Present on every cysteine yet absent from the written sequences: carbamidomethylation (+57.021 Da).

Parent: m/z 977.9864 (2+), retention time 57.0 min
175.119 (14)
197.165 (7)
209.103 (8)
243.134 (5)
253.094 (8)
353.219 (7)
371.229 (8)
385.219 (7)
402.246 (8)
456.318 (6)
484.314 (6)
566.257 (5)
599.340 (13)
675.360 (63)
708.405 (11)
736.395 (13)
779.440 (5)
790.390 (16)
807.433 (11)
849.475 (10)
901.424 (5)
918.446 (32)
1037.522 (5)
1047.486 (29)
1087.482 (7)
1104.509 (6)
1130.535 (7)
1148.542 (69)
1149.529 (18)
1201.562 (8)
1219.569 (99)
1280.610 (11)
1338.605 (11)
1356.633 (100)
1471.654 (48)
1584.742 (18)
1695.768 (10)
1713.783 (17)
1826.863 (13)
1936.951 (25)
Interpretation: KLELDHATEQDCINIR
How sure: 99%
Mods: only the fixed ones | Monoisotopic mass: 1953.9578 Da | Backbone bonds with an ion: 13 of 15
Marked peaks:
* 175.119 = y1
* 209.103 = int(HA)
* 243.134 = int(LE)
* 253.094 = int(DH)
* 353.219 = b3-H2O
* 371.229 = b3
* 385.219 = y3-NH3
* 402.246 = y3
* 456.318 = a4
* 484.314 = b4
* 566.257 = y9-NH3++
* 599.340 = b5
* 675.360 = y5
* 708.405 = a6
* 736.395 = b6
* 779.440 = a7
* 790.390 = y6
* 807.433 = b7
* 901.424 = y7-NH3
* 918.446 = y7
* 1037.522 = b9
* 1047.486 = y8
* 1130.535 = y9-H2O
* 1148.542 = y9
* 1201.562 = y10-H2O
* 1219.569 = y10
* 1280.610 = b11
* 1356.633 = y11
* 1471.654 = y12
* 1584.742 = y13
* 1695.768 = y14-H2O
* 1713.783 = y14
* 1826.863 = y15

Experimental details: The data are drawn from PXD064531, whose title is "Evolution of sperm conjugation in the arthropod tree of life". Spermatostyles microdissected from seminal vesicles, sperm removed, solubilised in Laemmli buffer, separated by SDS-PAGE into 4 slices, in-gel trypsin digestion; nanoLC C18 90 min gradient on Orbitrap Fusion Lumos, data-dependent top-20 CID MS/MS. Recorded for this sample: organism: Cuerna striata; material: spermatostyles (pooled from several males); extract: SDS-PAGE gel slice, in-gel tryptic digest; fraction: gel slice 3. Digestion: trypsin. Source instrument: Orbitrap Fusion Lumos.